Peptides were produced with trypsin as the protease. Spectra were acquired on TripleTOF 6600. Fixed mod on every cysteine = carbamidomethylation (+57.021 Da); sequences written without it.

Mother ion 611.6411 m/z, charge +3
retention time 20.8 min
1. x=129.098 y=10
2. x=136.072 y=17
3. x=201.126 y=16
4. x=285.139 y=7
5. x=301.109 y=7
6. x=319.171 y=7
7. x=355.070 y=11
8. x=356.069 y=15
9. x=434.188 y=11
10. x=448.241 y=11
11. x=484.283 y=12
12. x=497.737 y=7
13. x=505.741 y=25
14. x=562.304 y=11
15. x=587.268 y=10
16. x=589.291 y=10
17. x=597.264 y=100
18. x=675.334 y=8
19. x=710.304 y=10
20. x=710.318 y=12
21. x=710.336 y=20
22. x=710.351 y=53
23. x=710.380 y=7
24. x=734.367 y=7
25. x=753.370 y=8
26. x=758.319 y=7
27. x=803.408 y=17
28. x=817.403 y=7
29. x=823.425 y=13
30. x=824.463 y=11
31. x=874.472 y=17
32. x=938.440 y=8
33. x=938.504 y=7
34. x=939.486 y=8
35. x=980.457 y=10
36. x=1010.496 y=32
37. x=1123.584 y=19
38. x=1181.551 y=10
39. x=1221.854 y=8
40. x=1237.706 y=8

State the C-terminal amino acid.
R = arginine.

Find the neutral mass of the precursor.
1831.901 Da, where the mass equals 3 times (m/z − 1.00728).

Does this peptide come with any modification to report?
None to report.

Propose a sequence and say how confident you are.
LKGNAPENADILYDSGR
Reliability: almost certain
Lower-ranked matches: none close

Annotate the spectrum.
597.264 y5 | 710.351 y6 | 1010.496 b10 | 505.741 b10++ | 1123.584 b11 | 823.425 y7 | 484.283 b5 | 434.188 y4 | 448.241 b9++ | 562.304 b11++ | 675.334 y12++ | 938.440 y8 | 301.109 int. NAD | 319.171 y3 | 710.380 b7